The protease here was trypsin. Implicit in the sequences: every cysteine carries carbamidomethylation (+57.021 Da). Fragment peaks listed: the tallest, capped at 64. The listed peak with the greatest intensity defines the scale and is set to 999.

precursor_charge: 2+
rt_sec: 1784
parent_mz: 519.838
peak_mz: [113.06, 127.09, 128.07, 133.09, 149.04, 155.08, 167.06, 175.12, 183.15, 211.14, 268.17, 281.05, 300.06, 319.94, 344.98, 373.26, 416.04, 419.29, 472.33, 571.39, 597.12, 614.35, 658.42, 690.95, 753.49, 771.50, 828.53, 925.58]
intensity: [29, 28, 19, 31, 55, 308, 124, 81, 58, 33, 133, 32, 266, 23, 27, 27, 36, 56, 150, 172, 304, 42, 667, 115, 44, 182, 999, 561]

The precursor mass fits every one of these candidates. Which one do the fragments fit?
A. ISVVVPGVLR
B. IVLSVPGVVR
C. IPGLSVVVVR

Candidate C.

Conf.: 99%
Fragment matches: 127.09 internal-PG-28 | 155.08 internal-PG | 175.12 y1 | 183.15 a2 | 211.14 b2 | 268.17 b3 | 373.26 y3 | 472.33 y4 | 571.39 y5 | 658.42 y6 | 753.49 y7-18 | 771.50 y7 | 828.53 y8 | 925.58 y9